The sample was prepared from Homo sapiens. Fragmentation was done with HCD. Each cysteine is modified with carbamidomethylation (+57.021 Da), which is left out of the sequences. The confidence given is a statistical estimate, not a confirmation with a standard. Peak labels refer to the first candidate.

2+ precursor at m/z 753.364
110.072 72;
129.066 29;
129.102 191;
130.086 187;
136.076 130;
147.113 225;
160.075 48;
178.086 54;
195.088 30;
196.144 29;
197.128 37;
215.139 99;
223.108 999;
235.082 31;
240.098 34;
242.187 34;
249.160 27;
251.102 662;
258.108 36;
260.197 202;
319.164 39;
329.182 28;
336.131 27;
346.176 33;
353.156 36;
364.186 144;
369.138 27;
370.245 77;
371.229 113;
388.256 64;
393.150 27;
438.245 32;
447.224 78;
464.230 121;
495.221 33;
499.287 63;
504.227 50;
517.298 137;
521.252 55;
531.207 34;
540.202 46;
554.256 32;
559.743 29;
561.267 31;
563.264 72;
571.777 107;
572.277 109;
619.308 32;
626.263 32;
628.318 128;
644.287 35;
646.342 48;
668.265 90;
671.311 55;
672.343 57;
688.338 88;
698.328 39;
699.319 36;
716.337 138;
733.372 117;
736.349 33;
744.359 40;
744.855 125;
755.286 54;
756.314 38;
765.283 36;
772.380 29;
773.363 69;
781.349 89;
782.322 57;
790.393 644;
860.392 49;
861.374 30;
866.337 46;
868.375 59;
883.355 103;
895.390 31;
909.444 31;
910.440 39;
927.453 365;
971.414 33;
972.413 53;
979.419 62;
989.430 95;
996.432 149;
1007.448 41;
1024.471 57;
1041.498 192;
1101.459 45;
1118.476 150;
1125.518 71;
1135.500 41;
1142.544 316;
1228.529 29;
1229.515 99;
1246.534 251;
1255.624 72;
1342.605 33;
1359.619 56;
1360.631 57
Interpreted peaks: 147.113 y1, 260.197 y2, 388.256 y3, 517.298 y4, 646.342 y5, 733.372 y6, 790.393 y7, 927.453 y8, 464.230 y8 2+, 1041.498 y9, 521.252 y9 2+, 1142.544 y10, 571.777 y10 2+, 1255.624 y11, 628.318 y11 2+, 251.102 b2, 364.186 b3, 716.337 b6, 773.363 b7, 860.392 b8, 989.430 b9, 495.221 b9 2+, 1118.476 b10, 559.743 b10 2+, 1246.534 b11, 1359.619 b12, 129.102 y1-H2O, 130.086 y1-NH3, 242.187 y2-H2O, 370.245 y3-H2O, 371.229 y3-NH3, 499.287 y4-H2O, 772.380 y7-H2O, 909.444 y8-H2O, 1024.471 y9-NH3, 1125.518 y10-NH3, 563.264 y10-NH3 2+, 619.308 y11-H2O 2+, 346.176 b3-H2O, 447.224 b4-H2O, 561.267 b5-H2O, 698.328 b6-H2O, 971.414 b9-H2O, 972.413 b9-NH3, 1101.459 b10-NH3, 1228.529 b11-H2O, 1229.515 b11-NH3, 671.311 b12-H2O 2+, 223.108 a2, 688.338 a6, 744.359 parent-H2O 2+, 744.855 parent-NH3 2+, 195.088 int(HG), 197.128 int(IT-H2O), 215.139 int(IT), 240.098 int(EQ-H2O), 258.108 int(EQ), 329.182 int(ITN), 353.156 int(TNH), 110.072 imm H, 136.076 imm Y, 572.277 y10 2+ M+1, 1360.631 b12 M+1
Best candidate: SYITNHGSEEQIK (confident)
Intensity explained: 82%
Bonds covered: 11 of 12
Taxon: Homo sapiens
Measured neutral mass: 1504.713 Da
Order not shown by the fragments: S1-Y2